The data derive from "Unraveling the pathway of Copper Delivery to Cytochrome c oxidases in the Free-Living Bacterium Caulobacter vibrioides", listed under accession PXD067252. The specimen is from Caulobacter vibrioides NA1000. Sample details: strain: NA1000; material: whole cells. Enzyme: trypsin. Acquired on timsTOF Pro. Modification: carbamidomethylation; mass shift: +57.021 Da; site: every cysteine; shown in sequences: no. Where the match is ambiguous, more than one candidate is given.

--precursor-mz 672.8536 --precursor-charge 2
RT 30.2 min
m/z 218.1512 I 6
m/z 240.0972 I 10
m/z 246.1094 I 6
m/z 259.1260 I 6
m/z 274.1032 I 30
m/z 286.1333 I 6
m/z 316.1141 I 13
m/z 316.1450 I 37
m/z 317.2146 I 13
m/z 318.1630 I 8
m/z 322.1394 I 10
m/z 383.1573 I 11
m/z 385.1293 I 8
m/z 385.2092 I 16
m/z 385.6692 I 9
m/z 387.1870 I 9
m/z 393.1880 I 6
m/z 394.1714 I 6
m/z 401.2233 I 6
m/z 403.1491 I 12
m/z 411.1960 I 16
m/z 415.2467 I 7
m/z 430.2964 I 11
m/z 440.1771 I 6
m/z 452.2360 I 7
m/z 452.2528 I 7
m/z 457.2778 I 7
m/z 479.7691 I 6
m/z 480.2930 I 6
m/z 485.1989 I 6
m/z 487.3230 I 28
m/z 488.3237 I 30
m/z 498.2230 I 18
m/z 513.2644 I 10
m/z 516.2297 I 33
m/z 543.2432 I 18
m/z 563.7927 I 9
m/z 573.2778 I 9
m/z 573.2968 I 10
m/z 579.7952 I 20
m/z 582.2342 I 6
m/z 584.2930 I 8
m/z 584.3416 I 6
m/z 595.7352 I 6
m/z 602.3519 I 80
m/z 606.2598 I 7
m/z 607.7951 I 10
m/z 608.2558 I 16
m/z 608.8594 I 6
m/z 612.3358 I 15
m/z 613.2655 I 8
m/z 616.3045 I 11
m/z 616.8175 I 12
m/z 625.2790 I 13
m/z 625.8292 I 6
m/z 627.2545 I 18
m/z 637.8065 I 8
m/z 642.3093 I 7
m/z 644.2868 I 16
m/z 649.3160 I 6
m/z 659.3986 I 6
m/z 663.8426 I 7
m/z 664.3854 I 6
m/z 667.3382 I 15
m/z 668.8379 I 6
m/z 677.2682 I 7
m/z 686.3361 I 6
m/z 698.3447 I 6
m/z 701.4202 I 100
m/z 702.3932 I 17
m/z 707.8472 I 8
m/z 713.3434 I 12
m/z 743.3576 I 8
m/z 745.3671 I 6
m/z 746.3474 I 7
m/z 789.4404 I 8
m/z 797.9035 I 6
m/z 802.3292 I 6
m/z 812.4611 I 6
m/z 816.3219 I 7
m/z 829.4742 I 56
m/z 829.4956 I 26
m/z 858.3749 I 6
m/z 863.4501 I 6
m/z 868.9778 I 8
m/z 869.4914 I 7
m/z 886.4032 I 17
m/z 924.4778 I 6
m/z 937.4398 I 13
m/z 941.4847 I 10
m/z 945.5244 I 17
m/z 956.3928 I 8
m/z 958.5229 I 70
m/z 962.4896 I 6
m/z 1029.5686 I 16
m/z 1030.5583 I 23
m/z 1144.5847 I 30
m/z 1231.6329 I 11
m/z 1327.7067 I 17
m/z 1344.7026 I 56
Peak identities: 218.1512 is y2; 274.1032 is internal SDA; 316.1141 is internal DAE; 316.1450 is b3; 317.2146 is y3; 385.2092 is internal VDGL; 387.1870 is b4; 403.1491 is internal SDAE; 415.2467 is y8^2; 430.2964 is y4; 479.7691 is y9^2; 487.3230 is y5; 498.2230 is b5-18; 516.2297 is b5; 563.7927 is y11-18^2; 584.3416 is y6-18; 602.3519 is y6; 607.7951 is y12-17^2; 616.3045 is y12^2; 627.2545 is b6-17; 644.2868 is b6; 663.8426 is p-18^2; 701.4202 is y7; 743.3576 is b7; 812.4611 is y8-17; 829.4742 is y8; 858.3749 is b8; 941.4847 is y9-17; 958.5229 is y9; 1029.5686 is y10; 1144.5847 is y11; 1231.6329 is y12; 1344.7026 is p
Assignment: LSDAEQVDGLVAK
Assignment confidence: very strong
Modified residues: none
Molecular formula: C57H97N15O22
Mass error: -0.5 ppm
Bond coverage: 11 of 12
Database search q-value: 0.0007
Protein match: 3-oxoacyl-[acyl-carrier-protein] reductase (CCNA_01747, A0A0H3C8Q3)
Location: 61-73
Protein's organism: Caulobacter vibrioides
Measured neutral mass: 1343.693 Da
Cleavage: one end was not made by the enzyme